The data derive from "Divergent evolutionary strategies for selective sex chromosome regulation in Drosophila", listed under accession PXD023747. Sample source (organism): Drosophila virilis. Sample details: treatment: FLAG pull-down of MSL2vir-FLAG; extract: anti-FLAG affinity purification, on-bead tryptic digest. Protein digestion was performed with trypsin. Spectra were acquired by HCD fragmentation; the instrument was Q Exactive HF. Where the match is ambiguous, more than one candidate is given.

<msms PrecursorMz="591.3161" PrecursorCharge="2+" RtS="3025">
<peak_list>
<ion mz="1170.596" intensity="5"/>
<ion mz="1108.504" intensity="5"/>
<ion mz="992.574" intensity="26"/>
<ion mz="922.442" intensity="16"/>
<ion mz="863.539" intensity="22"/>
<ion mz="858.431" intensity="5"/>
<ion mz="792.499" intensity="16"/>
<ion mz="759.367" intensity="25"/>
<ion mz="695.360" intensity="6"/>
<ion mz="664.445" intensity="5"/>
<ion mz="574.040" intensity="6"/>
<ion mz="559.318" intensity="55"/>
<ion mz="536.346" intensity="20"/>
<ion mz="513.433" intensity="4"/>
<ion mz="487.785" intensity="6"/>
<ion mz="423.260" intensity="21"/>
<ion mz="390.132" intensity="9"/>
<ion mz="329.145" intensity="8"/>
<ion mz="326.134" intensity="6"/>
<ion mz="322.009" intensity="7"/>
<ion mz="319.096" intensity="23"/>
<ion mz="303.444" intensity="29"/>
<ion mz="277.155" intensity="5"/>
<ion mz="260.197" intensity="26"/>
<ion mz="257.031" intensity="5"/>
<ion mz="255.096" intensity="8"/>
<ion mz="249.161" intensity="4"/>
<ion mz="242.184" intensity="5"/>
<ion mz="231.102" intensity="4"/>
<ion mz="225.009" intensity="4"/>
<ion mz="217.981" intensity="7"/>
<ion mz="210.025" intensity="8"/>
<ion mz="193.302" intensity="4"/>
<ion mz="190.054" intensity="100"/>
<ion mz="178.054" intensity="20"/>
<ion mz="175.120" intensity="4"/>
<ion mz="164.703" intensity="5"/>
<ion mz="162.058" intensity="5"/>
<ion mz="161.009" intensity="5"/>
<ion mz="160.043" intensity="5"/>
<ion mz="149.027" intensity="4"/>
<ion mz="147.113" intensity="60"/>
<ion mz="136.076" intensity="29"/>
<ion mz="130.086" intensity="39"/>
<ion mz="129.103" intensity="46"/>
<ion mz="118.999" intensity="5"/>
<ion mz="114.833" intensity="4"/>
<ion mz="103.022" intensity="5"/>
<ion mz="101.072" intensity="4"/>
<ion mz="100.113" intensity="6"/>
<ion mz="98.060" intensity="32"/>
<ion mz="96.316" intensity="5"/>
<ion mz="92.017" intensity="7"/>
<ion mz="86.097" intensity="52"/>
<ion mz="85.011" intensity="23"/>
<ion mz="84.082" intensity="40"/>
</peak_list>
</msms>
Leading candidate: (ac)-M(ox)EAQKLYIK
Confidence: 99%
Mods: acetylation on the N-terminus and oxidation on M1
Elemental formula: C53H88N12O16S
Calculated monoisotopic mass: 1180.6162 Da
Mass error: +1.2 ppm
Share of listed intensity explained: 75%
Cleavages seen: 8 of 8
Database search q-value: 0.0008
Ion assignments:
84.082  imm(K-NH3)
86.097  imm(L/I)
101.072  imm(Q)
129.103  y1-H2O
130.086  y1-NH3
136.076  imm(Y)
147.113  y1
162.058  a1
190.054  b1
242.184  y2-H2O
249.161  int. LY-CO
255.096  b2-CH4SO
260.197  y2
277.155  int. LY
319.096  b2
326.134  b3-CH4SO
329.145  int. EAQ
390.132  b3
423.260  y3
487.785  y8-H2O(2+)
536.346  y4
559.318  parent-CH4SO(2+)
664.445  y5
759.367  b6
792.499  y6
863.539  y7
922.442  b7
992.574  y8